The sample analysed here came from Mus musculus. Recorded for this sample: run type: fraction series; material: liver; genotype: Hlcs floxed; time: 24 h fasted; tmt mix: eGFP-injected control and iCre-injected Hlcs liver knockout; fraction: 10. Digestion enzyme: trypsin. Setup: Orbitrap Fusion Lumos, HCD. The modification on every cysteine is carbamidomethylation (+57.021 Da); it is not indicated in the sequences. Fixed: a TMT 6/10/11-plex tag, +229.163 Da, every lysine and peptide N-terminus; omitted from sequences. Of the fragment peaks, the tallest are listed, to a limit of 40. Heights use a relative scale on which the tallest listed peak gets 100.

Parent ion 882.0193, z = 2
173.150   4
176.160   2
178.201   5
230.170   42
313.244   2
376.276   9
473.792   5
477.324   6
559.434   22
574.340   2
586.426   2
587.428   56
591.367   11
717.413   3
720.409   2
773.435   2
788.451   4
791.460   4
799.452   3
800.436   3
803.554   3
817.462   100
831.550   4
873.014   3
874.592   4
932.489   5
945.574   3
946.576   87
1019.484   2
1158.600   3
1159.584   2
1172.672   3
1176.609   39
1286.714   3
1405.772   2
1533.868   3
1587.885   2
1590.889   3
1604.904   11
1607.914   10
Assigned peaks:
376.276,y1 +K
477.324,y2 +T
591.367,y3 +N
720.409,y4 +E
817.462,y5 +P
932.489,y6 +D
1176.609,y8 +PF
587.428,b1 +K
831.550,b3 +PF
946.576,b4 +D
473.792,b4^2
1172.672,b6 +PE
1286.714,b7 +N
574.340,y3-NH3
799.452,y5-H2O
800.436,y5-NH3
1158.600,y8-H2O
1159.584,y8-NH3
559.434,a1
803.554,a3
873.014,precursor-H2O^2
230.170,cleaved tag
Top hit: KPFDPENTK (prob. 0.99)
PTMs: only the fixed ones; Molecular formula: C72[13C]12H134N15[15N]3O22; Theoretical neutral mass: 1762.0234 Da; Error: +0.4 ppm; Cleavages seen: 7 of 8; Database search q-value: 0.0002; Protein: Alpha-1-antitrypsin 1-5 (Serpina1e, Q00898); Residues whose order the peaks leave open: P2-F3